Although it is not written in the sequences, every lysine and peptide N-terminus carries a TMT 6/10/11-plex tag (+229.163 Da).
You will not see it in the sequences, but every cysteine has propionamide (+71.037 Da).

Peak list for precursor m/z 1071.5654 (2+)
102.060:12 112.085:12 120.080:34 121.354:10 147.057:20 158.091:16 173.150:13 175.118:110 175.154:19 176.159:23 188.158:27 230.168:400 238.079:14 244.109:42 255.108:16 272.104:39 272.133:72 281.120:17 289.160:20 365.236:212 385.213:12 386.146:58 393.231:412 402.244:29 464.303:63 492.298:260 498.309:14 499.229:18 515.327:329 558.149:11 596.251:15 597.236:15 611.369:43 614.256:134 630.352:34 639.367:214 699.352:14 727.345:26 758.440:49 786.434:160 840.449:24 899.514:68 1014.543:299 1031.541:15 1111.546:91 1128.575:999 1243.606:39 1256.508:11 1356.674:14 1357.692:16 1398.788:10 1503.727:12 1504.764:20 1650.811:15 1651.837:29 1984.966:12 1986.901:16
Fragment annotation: y1 +R 175.118; y2 +N 289.160; y3 +I 402.244; y4 +L 515.327; y5 +D 630.352; y9 1128.575; y10 +D 1243.606; y11 +L 1356.674; y13 +FF 1650.811; b1 +Y 393.231; b2 +V 492.298; b3 +F 639.367; b4 +F 786.434; b5 +L 899.514; b6 +D 1014.543; y1-NH3 158.091; y2-NH3 272.133; y3-NH3 385.213; y7-NH3 840.449; y9-NH3 1111.546; a1 365.236; a2 464.303; a3 611.369; a4 758.440; internal-PC-CO 244.109; internal-PC 272.104; internal-PCN 386.146; internal-PCNL 499.229; internal-PCNLD 614.256; imm R-NH3 112.085; imm F 120.080; intact tag 230.168
ID: YVFFLDPCNLDLINR
Assignment confidence: 99%
Lower-ranked matches: none in contention
Mods: only the fixed ones
Molecular formula: C97[13C]4H153N22[15N]O26S
Monoisotopic mass: 2141.1182 Da
Explained intensity: 91%
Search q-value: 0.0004

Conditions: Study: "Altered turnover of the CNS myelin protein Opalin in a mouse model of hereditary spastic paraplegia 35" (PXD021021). The specimen is from Mus musculus. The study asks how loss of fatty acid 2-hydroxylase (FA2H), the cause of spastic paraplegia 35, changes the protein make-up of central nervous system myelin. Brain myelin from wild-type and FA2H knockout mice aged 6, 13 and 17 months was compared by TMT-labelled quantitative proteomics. Recorded for this sample: material: brain myelin; mixed conditions: wild type and FA2H knockout at 6, 13 and 17 months. Cleaved with trypsin. What were the spectra measured on? LTQ Orbitrap Velos. Processing: isotope clusters collapsed and converted to charge 1; other peaks left as measured.